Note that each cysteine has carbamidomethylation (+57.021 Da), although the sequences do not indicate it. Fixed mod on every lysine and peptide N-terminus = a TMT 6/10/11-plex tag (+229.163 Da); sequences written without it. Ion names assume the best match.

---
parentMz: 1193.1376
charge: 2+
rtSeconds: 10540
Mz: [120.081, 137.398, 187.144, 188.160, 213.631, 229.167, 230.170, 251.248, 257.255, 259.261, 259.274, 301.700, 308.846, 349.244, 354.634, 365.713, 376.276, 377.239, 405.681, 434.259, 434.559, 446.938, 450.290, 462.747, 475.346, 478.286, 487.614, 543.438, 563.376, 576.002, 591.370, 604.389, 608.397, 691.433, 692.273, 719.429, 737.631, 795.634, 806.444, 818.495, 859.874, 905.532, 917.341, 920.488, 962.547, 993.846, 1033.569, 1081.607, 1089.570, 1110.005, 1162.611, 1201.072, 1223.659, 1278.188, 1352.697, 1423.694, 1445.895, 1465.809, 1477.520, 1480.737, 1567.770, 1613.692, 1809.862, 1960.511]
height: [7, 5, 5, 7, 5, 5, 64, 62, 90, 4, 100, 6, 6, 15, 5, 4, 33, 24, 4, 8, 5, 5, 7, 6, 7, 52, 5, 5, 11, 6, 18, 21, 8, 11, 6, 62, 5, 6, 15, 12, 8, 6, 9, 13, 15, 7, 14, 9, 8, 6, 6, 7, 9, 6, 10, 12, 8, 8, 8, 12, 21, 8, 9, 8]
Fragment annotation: 376.276 -> y1; 475.346 -> y2; 604.389 -> y3; 806.444 -> y5; 920.488 -> y6; 1033.569 -> y7; 1162.611 -> y8; 1480.737 -> y11; 1567.770 -> y12; 377.239 -> b1; 478.286 -> b2; 591.370 -> b3; 719.429 -> b4; 818.495 -> b5; 905.532 -> b6; 962.547 -> b7; 1223.659 -> b9; 1352.697 -> b10; 1465.809 -> b11; 349.244 -> a1; 450.290 -> a2; 563.376 -> a3; 691.433 -> a4; 120.081 -> Imm-F; 230.170 -> cleaved tag
What it could be: {"FTIQVSGFNELNSDEVK": "99%"}
Formula: C101[13C]8H171N23[15N]2O34 | Monoisotopic mass: 2384.2629 Da | Precursor mass error: -1.0 ppm | Explained intensity: 49% | Bond coverage: 14 of 16 | Protein: VWFA domain-containing protein (MGAL_10B052808, A0A8B6CB10) | Position in protein: 207-223 | Stretches of unproven order: F8-N9, S13-D14

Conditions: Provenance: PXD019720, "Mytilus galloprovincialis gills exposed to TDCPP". Organism: Mytilus galloprovincialis. Experimental condition: run type: fraction series; material: gills; mixed conditions: control, solvent control (acetone) and TDCPP 10 µg/L at 7 and 28 days; extract: high pH reversed-phase peptide fraction; fraction: fraction 5. The sample was digested using trypsin. Run on LTQ Orbitrap Elite.